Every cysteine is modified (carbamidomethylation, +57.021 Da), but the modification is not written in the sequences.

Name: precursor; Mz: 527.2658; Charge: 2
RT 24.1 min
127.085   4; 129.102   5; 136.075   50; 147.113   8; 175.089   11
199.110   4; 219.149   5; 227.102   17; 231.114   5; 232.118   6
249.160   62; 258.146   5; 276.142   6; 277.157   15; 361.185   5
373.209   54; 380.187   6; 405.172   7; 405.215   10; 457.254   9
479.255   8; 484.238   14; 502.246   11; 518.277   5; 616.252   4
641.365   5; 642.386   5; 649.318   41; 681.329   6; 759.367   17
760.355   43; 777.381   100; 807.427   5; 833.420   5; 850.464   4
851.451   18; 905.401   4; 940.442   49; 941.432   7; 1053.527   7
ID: LYQFEPEK
Confidence: 0.99
Lower-ranked matches: none
PTMs: none
Chemical formula: C50H72N10O15
Calculated monoisotopic mass: 1052.5179 Da
Precursor error: -0.8 ppm
Bonds covered: 6 of 7
Species: Cicer arietinum
Measured neutral mass: 1052.517 Da
Order not fixed by the main ion series: P6-E7
Peaks accounted for:
m/z 129.102: y(1)-H2O
m/z 136.075: immonium Y
m/z 147.113: y(1)
m/z 199.110: int. EP-CO
m/z 227.102: int. EP
m/z 249.160: a(2)
m/z 258.146: y(2)-H2O
m/z 277.157: b(2)
m/z 373.209: y(3)
m/z 380.187: y(6)-H2O++
m/z 405.215: b(3)
m/z 484.238: y(4)-H2O
m/z 502.246: y(4)
m/z 649.318: y(5)
m/z 681.329: b(5)
m/z 759.367: y(6)-H2O
m/z 760.355: b(6)-H2O
m/z 777.381: y(6)
m/z 940.442: y(7)
m/z 1053.527: precursor

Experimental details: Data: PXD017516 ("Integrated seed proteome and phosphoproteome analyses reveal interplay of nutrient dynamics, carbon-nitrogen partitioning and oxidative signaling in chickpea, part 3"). Sampled organism(s): Cicer arietinum. Protease used: trypsin. For these measurements the instrument was TripleTOF 6600.